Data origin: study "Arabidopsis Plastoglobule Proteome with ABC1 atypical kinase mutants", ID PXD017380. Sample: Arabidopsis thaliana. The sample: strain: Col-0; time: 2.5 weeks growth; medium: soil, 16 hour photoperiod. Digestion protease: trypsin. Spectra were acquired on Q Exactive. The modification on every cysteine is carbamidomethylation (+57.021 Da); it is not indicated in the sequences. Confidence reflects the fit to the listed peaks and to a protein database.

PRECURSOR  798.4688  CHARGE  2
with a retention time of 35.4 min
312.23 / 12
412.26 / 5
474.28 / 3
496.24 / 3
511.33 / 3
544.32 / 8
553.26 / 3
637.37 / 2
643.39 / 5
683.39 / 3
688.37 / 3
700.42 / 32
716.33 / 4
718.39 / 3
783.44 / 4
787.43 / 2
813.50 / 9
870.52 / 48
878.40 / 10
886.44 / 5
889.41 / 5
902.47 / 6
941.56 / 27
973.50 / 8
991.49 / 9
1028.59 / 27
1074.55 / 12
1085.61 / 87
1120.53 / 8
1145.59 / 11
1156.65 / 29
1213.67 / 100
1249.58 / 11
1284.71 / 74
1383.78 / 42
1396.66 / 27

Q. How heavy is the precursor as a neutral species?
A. 1594.923 Da, which is the difference m/z − 1.00728 multiplied by 2.

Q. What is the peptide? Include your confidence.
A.
1. IVVAGAGSAGIGVLNAAR, probability 0.99

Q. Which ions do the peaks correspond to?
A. 1213.67 y14, 1085.61 y12, 1284.71 y15, 870.52 y9, 1383.78 y16, 700.42 y7, 1156.65 y13, 1028.59 y11, 941.56 y10, 813.50 y8, 544.32 y5, 643.39 y6, 783.44 b10, 511.33 b6, 683.39 y7-NH3, 637.37 b8-H2O
Probable second peptide in the scan: AKFEELCSDLLDR, 2+, precursor 798.39. Ions: 878.40 y7, 991.49 y8, 1120.53 y9, 1249.58 y10, 1396.66 y11